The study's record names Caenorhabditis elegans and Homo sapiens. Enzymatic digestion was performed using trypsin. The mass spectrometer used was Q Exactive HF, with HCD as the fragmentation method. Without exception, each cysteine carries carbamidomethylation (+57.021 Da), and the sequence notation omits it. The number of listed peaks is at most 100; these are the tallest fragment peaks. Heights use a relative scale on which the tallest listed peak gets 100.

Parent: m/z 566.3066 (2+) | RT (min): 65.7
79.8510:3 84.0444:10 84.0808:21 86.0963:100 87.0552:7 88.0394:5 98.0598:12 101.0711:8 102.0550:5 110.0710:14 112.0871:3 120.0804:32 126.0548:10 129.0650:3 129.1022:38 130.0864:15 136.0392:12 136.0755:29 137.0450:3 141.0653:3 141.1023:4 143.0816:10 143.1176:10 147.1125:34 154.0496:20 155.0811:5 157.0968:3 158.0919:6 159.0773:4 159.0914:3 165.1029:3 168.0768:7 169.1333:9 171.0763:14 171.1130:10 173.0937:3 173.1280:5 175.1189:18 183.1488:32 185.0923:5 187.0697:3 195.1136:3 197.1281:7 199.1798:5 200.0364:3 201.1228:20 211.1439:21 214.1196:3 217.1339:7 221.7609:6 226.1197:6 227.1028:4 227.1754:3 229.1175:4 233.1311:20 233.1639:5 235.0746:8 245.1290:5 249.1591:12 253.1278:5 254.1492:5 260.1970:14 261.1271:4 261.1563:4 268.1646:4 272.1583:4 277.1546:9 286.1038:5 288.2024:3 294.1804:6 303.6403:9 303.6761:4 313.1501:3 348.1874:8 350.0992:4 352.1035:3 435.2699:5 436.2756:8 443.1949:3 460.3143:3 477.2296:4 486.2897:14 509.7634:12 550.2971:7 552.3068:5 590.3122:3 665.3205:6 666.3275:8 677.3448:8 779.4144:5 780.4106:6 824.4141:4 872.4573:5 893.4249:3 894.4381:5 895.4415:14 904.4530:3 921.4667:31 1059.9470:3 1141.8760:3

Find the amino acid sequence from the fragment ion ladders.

For the precursor at m/z 566.3066 in charge state 2+, the neutral mass is 1130.599 Da.

y series, read from the C-terminus, starting from water plus a proton (19.018):
y1 147.1125: +128.0947 = K
y2 261.1563: +114.0438 = N
y3 348.1874: +87.0311 = S
y4 477.2296: +129.0422 = E
y5 590.3122: +113.0826 = L/I
y6 677.3448: +87.0326 = S
y7 824.4141: +147.0693 = F
y8 921.4667: +97.0526 = P
Gap from the last y ion to MH+: 210.14 = a gap consistent with L/I + P

From these steps alone: [gap 210.14]PFSLESNK. Mass does not tell L from I, so L stands for either.

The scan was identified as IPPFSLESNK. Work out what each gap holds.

Gap 210.14 -> IP (210.137)
The whole peptide comes to 1130.597 Da, against 1130.599 measured.

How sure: high, 99%
Fragment matches: 84.0444 E-H2O immonium, 84.0808 K-NH3 immonium, 86.0963 L/I immonium, 87.0552 N immonium, 102.0550 E immonium, 120.0804 F immonium, 129.1022 y1-H2O, 130.0864 y1-NH3, 147.1125 y1, 183.1488 a2, 211.1439 b2, 261.1563 y2, 348.1874 y3, 477.2296 y4, 509.7634 y9²⁺, 590.3122 y5, 677.3448 y6, 824.4141 y7, 921.4667 y8